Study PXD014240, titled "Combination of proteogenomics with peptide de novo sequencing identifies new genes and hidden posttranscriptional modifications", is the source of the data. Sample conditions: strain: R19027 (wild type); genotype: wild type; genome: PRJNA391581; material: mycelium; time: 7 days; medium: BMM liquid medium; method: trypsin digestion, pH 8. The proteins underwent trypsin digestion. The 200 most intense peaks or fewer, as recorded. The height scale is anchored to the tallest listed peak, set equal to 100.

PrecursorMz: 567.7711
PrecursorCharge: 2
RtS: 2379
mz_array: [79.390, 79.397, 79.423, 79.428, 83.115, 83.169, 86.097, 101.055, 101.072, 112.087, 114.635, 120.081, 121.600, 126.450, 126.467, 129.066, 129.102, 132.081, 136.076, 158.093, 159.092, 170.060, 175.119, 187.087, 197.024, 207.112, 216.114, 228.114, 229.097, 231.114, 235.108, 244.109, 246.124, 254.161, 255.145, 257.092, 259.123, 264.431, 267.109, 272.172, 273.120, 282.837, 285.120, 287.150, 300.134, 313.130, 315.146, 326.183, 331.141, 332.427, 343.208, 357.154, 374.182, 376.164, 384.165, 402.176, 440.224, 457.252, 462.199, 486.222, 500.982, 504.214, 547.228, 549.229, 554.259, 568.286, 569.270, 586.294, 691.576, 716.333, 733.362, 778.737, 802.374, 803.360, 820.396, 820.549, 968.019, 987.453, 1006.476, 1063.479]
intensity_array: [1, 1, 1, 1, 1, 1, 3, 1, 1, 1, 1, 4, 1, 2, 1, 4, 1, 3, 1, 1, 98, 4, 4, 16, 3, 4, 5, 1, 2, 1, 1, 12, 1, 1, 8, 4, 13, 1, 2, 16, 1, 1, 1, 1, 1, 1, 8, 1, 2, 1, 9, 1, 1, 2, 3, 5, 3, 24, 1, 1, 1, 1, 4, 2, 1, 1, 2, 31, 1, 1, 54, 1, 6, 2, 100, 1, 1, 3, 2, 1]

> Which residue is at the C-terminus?
That is arginine (R).

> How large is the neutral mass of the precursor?
Result 1133.528 Da; calc: (m/z − 1.00728) × 2.

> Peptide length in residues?
Residue count: 10.

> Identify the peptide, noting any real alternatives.
AGWSFENAPR
Assignment confidence: 99%

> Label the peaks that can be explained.
820.396 = y7 | 159.092 = immonium W | 733.362 = y6 | 586.294 = y5 | 457.252 = y4 | 272.172 = y2 | 244.109 = int. GW | 343.208 = y3 | 255.145 = y2-NH3 | 315.146 = b3 | 402.176 = b4 | 216.114 = int. GW-CO | 129.066 = b2 | 120.081 = immonium F | 207.112 = int. SF-CO | 175.119 = y1 | 440.224 = y4-NH3 | 384.165 = b4-H2O | 1006.476 = y8 | 331.141 = int. GWS | 803.360 = y7-NH3 | 101.072 = a2 | 235.108 = int. SF | 716.333 = y6-NH3 | 374.182 = a4 | 254.161 = y2-H2O | 158.093 = y1-NH3 | 313.130 = int. GWS-H2O | 326.183 = y3-NH3 | 462.199 = int. FENA | 112.087 = immonium R-NH3 | 287.150 = a3

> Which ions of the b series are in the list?
b2, b3 and b4.

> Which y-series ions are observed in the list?
y1, y2, y3, y4, y5, y6, y7 and y8.